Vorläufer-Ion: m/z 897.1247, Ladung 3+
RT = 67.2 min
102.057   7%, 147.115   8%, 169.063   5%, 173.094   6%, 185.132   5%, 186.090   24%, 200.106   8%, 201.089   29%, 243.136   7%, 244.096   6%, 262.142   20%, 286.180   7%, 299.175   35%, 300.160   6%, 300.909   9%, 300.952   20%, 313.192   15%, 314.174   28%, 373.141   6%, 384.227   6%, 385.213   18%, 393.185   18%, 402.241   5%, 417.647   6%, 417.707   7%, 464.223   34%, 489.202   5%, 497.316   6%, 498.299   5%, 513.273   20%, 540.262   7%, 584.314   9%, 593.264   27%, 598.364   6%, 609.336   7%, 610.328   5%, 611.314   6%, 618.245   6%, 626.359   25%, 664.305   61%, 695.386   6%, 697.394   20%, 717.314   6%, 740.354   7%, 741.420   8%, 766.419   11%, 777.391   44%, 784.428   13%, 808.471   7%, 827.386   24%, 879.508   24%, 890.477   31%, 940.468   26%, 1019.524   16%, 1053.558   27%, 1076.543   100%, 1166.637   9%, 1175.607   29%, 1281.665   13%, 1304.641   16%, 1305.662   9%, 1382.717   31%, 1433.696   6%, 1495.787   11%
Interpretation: AEIAQIASISASNEEVGELIAEAMDK (99%)
PTMs: none
Mass error: +13.3 ppm
Intensity explained: 65%
Order not shown by the fragments: A1-E2, I9-N13
Labelled peaks:
- y1 +K, 147.115
- y2 +D, 262.142
- y3 +M, 393.185
- y4 +A, 464.223
- y5 +E, 593.264
- y6 +A, 664.305
- y7 +I, 777.391
- y8 +L, 890.477
- y9 +E, 1019.524
- y10 +G, 1076.543
- y11 +V, 1175.607
- y13 +EE, 1433.696
- b2 +AE, 201.089
- b3 +I, 314.174
- b4 +A, 385.213
- b5 +Q, 513.273
- b6 +I, 626.359
- b7 +A, 697.394
- b8 +S, 784.428
- b6-NH3, 609.336
- b8-H2O, 766.419
- b9-H2O, 879.508
- a2, 173.094
- a3, 286.180
- a6, 598.364
- int IA, 185.132
- int AQ, 200.106
- int EI, 243.136
- int NE, 244.096
- int GEL, 300.160
- int IAQ, 313.192
- int NEE, 373.141
- int AQIA, 384.227
- immonium E, 102.057
Likely also present: GQLITDIILSEAMAYR [z=2] - b2 186.090, b3 299.175, y4 540.262, b7 741.420, y7 827.386, y8 940.468, y9 1053.558, y10 1166.637, y11 1281.665, y12 1382.717

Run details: Recorded for this sample: material: bacterial cells; medium: meat simulation medium; time: exponential growth phase. Digestion protease: trypsin. The mass spectrometer used was Q Exactive HF-X, with HCD as the fragmentation method.